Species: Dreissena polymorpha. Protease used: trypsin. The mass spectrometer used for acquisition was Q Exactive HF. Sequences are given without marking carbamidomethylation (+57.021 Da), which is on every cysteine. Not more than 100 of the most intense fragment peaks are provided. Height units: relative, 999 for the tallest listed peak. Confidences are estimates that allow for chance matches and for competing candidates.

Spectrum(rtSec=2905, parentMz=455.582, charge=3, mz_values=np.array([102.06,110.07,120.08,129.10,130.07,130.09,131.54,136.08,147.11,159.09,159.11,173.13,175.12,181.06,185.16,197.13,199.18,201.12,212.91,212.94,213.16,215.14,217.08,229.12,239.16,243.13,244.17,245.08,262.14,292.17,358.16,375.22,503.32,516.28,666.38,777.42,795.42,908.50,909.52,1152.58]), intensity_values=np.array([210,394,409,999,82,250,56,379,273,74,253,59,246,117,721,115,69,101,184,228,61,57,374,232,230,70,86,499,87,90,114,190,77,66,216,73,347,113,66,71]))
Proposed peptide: VLDEIEYKIDK
Probability correct: 99%
Modified residues: none
Matched intensity: 50%
Protein match: Apple domain-containing protein (DPMN_079642, A0A9D4BQ93)
Protein positions: 24-34
Protein's organism: Dreissena polymorpha
Observed mass: 1363.724 Da
Residues the ladder does not order: V1-L2, D3-E4
Peak identities:
  147.11 y1
  262.14 y2
  375.22 y3
  503.32 y4
  666.38 y5
  795.42 y6
  908.50 y7
  1152.58 y9
  213.16 b2
  129.10 y1-H2O
  130.09 y1-NH3
  777.42 y6-H2O
  185.16 a2
  358.16 LDE internal
  102.06 immonium E
  136.08 immonium Y